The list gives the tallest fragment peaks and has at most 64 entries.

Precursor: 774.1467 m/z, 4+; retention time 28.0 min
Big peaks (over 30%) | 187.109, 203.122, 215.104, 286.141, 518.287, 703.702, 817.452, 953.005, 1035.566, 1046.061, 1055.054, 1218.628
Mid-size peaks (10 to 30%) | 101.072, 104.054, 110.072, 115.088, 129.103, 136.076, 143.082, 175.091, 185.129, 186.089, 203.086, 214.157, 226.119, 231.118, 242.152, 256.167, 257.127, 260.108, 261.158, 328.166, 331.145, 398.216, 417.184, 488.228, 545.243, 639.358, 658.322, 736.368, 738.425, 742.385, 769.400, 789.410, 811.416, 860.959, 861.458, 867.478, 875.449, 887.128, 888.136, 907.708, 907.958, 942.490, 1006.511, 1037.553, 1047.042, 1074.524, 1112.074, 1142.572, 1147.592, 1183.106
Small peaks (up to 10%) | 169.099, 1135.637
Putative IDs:
- DVAMQIAAANPQYVSREDVPAEVLQHNK | near certain
Mods: none
Elemental formula: C133H213N39O44S
Organism: Acididesulfobacillus acetoxydans
Precursor neutral mass: 3092.558 Da
Order not shown by the fragments: D1-V2, S15-V19, P20-A21, L24-Q25, N27-K28
Annotated peaks: 286.141 = b3, 1055.054 = y18++, 215.104 = b2, 187.109 = a2, 518.287 = y9++, 1035.566 = y9, 703.702 = y18+++, 1218.628 = y22++, 260.108 = internal-MQ, 129.103 = y1-H2O, 1112.074 = y19++, 1147.592 = y20++, 1183.106 = y21++, 331.145 = internal-AMQ, 942.490 = y16++, 185.129 = internal-IA, 545.243 = b5, 398.216 = y3, 143.082 = internal-AA, 104.054 = imm M, 811.416 = y14++, 861.458 = y15++ iso1, 214.157 = internal-QI-CO, 860.959 = y15++, 639.358 = y5, 417.184 = b4, 328.166 = internal-AAAN, 261.158 = y2, 175.091 = internal-AM-CO, 101.072 = imm Q, 136.076 = imm Y, 115.088 = internal-AA-CO, 242.152 = internal-QI, 738.425 = y6, 110.072 = imm H, 1006.511 = y17++, 226.119 = internal-PQ, 658.322 = b6, 257.127 = internal-AAN, 867.478 = y7, 186.089 = internal-AN, 256.167 = internal-IAA, 203.086 = internal-AM, 169.099 = internal-PA

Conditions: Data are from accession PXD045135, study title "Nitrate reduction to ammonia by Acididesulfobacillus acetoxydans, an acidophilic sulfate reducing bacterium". The sample originates from Acididesulfobacillus acetoxydans. Sample details: strain: DSM 29876; material: cells; medium: anoxic basal medium with glycerol and yeast extract; time: mid-exponential phase; treatment: nitrate as electron acceptor (20 mM nitrate). Digestion enzyme: trypsin. Instrument: Orbitrap Exploris 480 (fragmentation by HCD).